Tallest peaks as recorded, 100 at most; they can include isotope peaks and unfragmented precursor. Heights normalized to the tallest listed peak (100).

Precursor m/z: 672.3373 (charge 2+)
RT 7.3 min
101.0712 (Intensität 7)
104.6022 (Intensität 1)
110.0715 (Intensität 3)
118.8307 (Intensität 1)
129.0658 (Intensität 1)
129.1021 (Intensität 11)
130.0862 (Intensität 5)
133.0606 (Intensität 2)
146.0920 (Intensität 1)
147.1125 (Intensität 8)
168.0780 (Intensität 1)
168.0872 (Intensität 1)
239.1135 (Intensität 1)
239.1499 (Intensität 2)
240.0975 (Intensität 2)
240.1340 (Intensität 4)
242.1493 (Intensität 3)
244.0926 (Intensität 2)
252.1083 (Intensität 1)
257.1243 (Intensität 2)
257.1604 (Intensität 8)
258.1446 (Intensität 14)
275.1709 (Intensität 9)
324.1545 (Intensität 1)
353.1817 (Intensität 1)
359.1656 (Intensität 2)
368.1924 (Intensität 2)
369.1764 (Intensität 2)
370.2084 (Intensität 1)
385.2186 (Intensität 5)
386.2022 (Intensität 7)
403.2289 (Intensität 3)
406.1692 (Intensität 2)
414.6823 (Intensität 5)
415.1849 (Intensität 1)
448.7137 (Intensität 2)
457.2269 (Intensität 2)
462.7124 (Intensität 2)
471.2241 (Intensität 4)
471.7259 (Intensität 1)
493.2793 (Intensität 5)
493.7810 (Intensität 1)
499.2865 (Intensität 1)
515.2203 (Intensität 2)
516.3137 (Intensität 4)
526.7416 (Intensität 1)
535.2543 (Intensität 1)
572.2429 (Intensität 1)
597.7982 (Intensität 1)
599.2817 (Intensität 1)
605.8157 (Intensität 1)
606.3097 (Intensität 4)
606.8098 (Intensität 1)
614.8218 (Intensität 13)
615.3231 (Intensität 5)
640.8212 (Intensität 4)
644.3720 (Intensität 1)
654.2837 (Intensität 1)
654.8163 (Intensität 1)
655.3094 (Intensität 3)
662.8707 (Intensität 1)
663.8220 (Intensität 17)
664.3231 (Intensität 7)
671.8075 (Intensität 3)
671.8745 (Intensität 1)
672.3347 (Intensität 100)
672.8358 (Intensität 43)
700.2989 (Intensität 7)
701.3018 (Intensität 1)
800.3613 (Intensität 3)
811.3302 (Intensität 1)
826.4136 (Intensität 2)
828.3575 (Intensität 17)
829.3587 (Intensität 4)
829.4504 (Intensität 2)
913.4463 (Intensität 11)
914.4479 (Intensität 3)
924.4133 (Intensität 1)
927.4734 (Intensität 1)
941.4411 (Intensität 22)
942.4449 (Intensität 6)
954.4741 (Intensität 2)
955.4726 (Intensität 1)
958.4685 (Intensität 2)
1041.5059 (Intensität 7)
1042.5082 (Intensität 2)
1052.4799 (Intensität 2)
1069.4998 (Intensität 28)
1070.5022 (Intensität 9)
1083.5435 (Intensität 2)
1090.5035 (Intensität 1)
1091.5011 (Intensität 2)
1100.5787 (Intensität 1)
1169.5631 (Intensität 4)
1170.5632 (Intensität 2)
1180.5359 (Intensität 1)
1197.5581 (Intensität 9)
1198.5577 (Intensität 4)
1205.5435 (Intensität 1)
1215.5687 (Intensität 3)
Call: DQDRGQQLQQK [near certain]
PTMs: none; Formula: C53H90N20O21; Theoretical neutral mass: 1342.6589 Da; Error: +0.8 ppm; Matched intensity: 88%; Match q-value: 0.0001; Protein: Secernin-2 (SCRN2, Q96FV2); Species: Homo sapiens; Neutral mass: 1342.660 Da
Fragment matches:
672.3347  parent^2
672.8358  parent^2 M+1
1069.4998  b9
941.4411  b8
828.3575  b7
663.8220  parent-17^2
258.1446  y2-17
614.8218  y10^2
913.4463  a8
129.1021  y1-18
1197.5581  b10
275.1709  y2
1070.5022  b9 M+1
147.1125  y1
257.1604  y2-18
101.0712  immonium Q
1041.5059  a9
664.3231  parent-17^2 M+1
700.2989  b6
386.2022  y3-17
942.4449  b8 M+1
414.6823  b7^2
493.2793  y8^2
615.3231  y10^2 M+1
385.2186  y3-18
130.0862  y1-17
606.3097  y10-17^2
1198.5577  b10 M+1
471.2241  b8^2
516.3137  y4
829.3587  b7 M+1
1169.5631  a10
800.3613  a7
403.2289  y3
914.4479  a8 M+1
242.1493  int(QL)
244.0926  b2
1042.5082  a9 M+1
515.2203  b4
829.4504  y7
1170.5632  a10 M+1
257.1243  int(QQ)
406.1692  b7-17^2
1083.5435  y9-17
462.7124  b8-17^2
1052.4799  b9-17
924.4133  b8-17
606.8098  y10-17^2 M+1
535.2543  b9^2
701.3018  b6 M+1
644.3720  y5
572.2429  b5
605.8157  y10-18^2
415.1849  b7^2 M+1
599.2817  b10^2
1100.5787  y9
526.7416  b9-17^2
493.7810  y8^2 M+1
471.7259  b8^2 M+1
370.2084  int(QQL)
1180.5359  b10-17
811.3302  b7-17
499.2865  y4-17

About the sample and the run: The sample was obtained from Homo sapiens. Experimental condition: material: right atrium biopsy; clinical group: mitral valve regurgitation; fraction: 2. The protease here was trypsin. MS2 spectra: HCD, acquired on Q Exactive.